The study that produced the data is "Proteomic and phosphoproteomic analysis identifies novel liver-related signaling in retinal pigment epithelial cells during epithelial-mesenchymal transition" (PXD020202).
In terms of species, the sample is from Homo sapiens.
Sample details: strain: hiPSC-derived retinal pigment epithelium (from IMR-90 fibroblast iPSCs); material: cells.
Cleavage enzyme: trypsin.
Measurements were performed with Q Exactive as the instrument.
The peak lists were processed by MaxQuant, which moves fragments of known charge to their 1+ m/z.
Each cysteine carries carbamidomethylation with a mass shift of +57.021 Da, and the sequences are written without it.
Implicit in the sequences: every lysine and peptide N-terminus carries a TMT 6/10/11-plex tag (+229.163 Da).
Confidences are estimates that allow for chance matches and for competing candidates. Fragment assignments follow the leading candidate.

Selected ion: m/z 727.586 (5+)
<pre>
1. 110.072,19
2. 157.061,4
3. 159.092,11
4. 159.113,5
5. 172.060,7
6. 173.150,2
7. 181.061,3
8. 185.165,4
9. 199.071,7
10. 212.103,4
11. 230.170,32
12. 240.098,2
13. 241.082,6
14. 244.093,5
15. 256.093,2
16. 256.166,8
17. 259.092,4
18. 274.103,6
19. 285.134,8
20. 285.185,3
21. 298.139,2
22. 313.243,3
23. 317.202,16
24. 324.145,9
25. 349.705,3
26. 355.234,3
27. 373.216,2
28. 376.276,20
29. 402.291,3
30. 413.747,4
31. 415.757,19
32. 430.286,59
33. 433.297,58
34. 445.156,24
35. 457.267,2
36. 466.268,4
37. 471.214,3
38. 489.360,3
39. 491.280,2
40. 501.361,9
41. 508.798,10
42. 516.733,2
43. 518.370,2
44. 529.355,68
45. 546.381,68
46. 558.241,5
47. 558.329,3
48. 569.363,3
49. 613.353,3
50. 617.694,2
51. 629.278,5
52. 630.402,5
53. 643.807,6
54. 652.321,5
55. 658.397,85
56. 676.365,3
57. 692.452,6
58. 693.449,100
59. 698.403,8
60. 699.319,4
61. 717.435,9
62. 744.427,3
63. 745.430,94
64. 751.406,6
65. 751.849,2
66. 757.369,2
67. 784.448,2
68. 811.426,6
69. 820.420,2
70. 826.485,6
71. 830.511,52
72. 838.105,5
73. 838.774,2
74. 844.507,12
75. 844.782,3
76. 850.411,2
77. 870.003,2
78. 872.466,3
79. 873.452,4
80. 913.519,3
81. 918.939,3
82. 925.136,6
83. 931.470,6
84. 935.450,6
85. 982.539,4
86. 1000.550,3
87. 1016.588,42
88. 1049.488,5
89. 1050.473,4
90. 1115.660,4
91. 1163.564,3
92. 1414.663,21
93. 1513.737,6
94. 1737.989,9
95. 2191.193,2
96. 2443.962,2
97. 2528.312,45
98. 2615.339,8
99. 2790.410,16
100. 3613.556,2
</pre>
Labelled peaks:
| m/z | ion |
|---|---|
| 376.276 | y1 |
| 433.297 | y2 |
| 546.381 | y3 |
| 693.449 | y4 |
| 830.511 | y5 |
| 415.757 | y5++ |
| 1016.588 | y6 |
| 508.798 | y6++ |
| 1115.660 | y7 |
| 558.329 | y7++ |
| 751.406 | y10++ |
| 811.426 | y16+++ |
| 2790.410 | y20 |
| 317.202 | b1 |
| 430.286 | b2 |
| 529.355 | b3 |
| 658.397 | b4 |
| 745.430 | b5 |
| 826.485 | b6-H2O |
| 913.519 | b7-H2O |
| 1000.550 | b8-H2O |
| 402.291 | a2 |
| 501.361 | a3 |
| 630.402 | a4 |
| 717.435 | a5 |
| 212.103 | internal PN |
| 241.082 | internal EE-H2O |
| 244.093 | internal NE |
| 259.092 | internal EE |
| 285.134 | internal HF |
| 324.145 | internal WH |
| 471.214 | internal WHF |
| 569.363 | internal PNK |
| 698.403 | internal PNKE |
| 110.072 | immonium H |
| 159.092 | immonium W |
| 230.170 | intact tag |
Peptide call: SLVESVSSSPNKESNEEEQVWHFLGK 0.99
Elemental formula: C152[13C]12H256N37[15N]3O52
Theoretical neutral mass: 3632.8931 Da
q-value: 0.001
Protein: Inorganic pyrophosphatase 2, mitochondrial (PPA2, Q9H2U2)
Organism: Homo sapiens
Measured neutral mass: 3632.894 Da
Order not shown by the fragments: S7-P10, N11-E16, E17-Q19